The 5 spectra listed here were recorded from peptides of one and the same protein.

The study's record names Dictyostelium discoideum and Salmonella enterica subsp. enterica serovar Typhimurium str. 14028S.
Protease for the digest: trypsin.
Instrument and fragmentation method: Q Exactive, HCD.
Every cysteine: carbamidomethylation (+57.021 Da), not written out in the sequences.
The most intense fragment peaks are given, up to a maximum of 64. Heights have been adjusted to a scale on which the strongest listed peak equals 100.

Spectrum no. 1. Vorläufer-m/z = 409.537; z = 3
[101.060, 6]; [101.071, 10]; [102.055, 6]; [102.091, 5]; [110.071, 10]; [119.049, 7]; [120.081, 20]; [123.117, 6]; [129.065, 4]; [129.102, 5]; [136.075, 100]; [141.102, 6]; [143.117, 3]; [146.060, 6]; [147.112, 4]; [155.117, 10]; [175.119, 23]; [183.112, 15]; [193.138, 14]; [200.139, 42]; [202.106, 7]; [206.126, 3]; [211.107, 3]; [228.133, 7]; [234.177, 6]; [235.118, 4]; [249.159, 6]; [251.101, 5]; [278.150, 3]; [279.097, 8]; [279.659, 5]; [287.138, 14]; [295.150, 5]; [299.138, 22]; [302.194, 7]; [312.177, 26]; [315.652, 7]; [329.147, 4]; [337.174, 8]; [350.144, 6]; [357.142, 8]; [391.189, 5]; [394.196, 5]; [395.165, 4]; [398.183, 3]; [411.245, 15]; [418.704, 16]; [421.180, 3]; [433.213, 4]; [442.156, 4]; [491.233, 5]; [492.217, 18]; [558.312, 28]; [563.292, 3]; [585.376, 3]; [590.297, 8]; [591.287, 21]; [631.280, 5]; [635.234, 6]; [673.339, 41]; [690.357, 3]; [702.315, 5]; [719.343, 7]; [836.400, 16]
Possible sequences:
#1 NLYYDFVHR	99%
Annotated peaks: 110.071 H immonium, 120.081 F immonium, 136.075 Y immonium, 175.119 y1, 200.139 a2, 206.126 y3 2+, 211.107 b2-NH3, 228.133 b2, 251.101 int. YD-CO, 279.097 int. YD, 279.659 y4 2+, 295.150 y2-NH3, 312.177 y2, 337.174 y5 2+, 411.245 y3, 418.704 y6 2+, 442.156 int. YYD, 491.233 y7-H2O 2+, 558.312 y4, 673.339 y5, 836.400 y6

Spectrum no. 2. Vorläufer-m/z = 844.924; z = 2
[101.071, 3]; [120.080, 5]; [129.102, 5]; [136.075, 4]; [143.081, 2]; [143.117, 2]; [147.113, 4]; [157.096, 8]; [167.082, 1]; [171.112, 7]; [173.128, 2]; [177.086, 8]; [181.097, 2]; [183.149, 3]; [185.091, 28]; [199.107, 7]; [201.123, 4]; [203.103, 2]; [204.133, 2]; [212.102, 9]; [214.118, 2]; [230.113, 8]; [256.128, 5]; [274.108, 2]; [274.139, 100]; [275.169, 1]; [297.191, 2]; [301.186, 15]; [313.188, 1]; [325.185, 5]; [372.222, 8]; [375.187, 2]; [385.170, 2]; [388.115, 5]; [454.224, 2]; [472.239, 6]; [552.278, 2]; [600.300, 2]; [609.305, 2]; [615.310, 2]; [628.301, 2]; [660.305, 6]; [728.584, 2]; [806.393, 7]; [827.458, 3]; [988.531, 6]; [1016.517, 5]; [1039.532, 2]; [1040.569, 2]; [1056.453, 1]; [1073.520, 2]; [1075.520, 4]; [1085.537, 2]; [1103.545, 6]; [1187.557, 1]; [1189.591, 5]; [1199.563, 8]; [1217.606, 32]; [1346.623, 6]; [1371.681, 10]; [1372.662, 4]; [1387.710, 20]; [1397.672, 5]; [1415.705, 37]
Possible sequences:
#1 AASLFCRPLSNPTPSA	99%
Annotated peaks: 120.080 F immonium, 143.081 b2, 157.096 int. PS-CO, 167.082 int. PS-H2O, 171.112 int. PT-CO, 173.128 int. SL-CO, 177.086 y2, 181.097 int. PT-H2O, 185.091 int. PS, 199.107 int. PT, 201.123 int. SL, 212.102 b3-H2O, 230.113 b3, 256.128 y3-H2O, 274.139 y3, 325.185 b4-H2O, 375.187 y4, 454.224 y5-H2O, 472.239 y5, 552.278 b10 2+, 600.300 y11 2+, 609.305 b11 2+, 806.393 b7, 988.531 a9, 1016.517 b9, 1199.563 y11, 1217.606 b11, 1387.710 a13, 1415.705 b13

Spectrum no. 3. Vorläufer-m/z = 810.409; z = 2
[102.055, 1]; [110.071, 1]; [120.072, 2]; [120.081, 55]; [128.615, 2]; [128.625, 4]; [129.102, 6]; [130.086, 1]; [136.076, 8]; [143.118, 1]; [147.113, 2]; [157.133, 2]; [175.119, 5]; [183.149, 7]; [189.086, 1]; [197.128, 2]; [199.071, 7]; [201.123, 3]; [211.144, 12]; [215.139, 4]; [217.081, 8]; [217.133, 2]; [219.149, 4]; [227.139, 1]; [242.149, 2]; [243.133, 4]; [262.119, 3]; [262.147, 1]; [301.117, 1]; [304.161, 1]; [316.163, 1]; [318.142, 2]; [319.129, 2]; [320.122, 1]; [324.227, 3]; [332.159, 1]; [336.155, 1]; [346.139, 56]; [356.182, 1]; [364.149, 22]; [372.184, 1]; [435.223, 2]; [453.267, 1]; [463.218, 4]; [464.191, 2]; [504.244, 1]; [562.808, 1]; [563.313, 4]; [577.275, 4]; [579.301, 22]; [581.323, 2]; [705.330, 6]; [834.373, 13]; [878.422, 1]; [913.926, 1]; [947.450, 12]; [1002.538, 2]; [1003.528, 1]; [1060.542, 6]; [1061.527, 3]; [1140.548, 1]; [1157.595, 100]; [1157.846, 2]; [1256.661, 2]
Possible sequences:
#1 DTFVPLIEQLCER	99%
Annotated peaks: 102.055 E immonium, 120.081 F immonium, 175.119 y1, 183.149 int. PL-CO, 189.086 a2, 197.128 int. VP, 199.071 b2-H2O, 211.144 int. PL, 215.139 int. IE-CO, 217.081 b2, 242.149 int. QL, 243.133 int. IE, 304.161 y2, 324.227 int. PLI, 336.155 a3, 346.139 b3-H2O, 364.149 b3, 435.223 a4, 453.267 int. PLIE, 463.218 b4, 464.191 y3, 577.275 y4, 579.301 y9 2+, 581.323 int. PLIEQ, 705.330 y5, 834.373 y6, 947.450 y7, 1060.542 y8, 1157.595 y9, 1256.661 y10

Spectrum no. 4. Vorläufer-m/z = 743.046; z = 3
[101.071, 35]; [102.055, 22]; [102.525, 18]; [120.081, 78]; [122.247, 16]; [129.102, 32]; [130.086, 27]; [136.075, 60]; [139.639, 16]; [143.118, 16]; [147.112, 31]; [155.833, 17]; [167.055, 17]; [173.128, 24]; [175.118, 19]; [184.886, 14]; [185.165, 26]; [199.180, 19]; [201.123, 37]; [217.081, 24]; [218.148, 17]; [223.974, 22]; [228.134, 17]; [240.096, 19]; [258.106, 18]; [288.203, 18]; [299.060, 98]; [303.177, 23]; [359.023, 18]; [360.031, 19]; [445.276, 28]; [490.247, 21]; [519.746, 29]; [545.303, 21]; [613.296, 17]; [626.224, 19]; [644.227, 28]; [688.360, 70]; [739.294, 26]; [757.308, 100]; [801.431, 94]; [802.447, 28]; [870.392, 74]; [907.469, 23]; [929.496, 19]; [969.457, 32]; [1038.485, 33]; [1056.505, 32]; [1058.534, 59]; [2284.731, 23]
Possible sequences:
#1 EFDHDIIVSIEQLNENLAK	99%
Annotated peaks: 101.071 Q immonium, 102.055 a1, 120.081 F immonium, 129.102 y1-H2O, 130.086 y1-NH3, 147.112 y1, 201.123 y2-NH3, 218.148 y2, 228.134 int. LN, 240.096 int. EQ-H2O, 258.106 int. EQ, 445.276 y4, 519.746 b9-H2O 2+, 626.224 b5-H2O, 644.227 b5, 688.360 y6, 739.294 b6-H2O, 757.308 b6, 801.431 y7, 870.392 b7, 929.496 y8, 969.457 b8, 1038.485 b9-H2O, 1056.505 b9, 1058.534 y9

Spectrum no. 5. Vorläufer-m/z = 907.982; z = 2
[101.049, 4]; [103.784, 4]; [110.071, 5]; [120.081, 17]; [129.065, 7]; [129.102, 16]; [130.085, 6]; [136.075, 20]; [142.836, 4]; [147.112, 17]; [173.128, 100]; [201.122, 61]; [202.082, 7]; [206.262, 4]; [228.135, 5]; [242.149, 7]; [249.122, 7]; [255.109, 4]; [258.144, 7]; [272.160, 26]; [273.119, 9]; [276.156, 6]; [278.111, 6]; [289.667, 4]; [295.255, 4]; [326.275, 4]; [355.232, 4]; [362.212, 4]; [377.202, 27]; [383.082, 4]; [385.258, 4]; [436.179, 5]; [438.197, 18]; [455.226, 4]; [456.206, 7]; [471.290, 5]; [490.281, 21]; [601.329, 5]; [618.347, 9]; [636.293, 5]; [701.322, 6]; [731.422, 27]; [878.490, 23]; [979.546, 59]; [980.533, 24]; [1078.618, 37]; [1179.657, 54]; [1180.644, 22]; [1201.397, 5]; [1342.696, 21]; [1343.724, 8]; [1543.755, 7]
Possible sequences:
#1 SIASNYTVTFLQITEK	99%
Annotated peaks: 120.081 F immonium, 129.102 y1-H2O, 130.085 y1-NH3, 136.075 Y immonium, 147.112 y1, 173.128 a2, 201.122 b2, 202.082 int. SN, 242.149 int. LQ, 249.122 int. TF, 255.109 int. ASN-H2O, 258.144 y2-H2O, 272.160 b3, 273.119 int. ASN, 276.156 y2, 278.111 int. NY, 355.232 int. LQI, 377.202 y3, 436.179 int. ASNY, 455.226 b5-H2O, 456.206 b5-NH3, 490.281 y4, 601.329 y5-NH3, 618.347 y5, 636.293 b6, 731.422 y6, 878.490 y7, 979.546 y8, 1078.618 y9, 1179.657 y10

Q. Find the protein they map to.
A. Dynamin-like protein A (dlpA, Q55F94, Dictyostelium discoideum).

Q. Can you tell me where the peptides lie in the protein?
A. EFDHDIIVSIEQLNENLAK (268-286), SIASNYTVTFLQITEK (512-527), DTFVPLIEQLCER (640-652), NLYYDFVHR (724-732), AASLFCRPLSNPTPSA (865-880).

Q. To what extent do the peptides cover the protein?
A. In residues: 73 of 880, or 8%.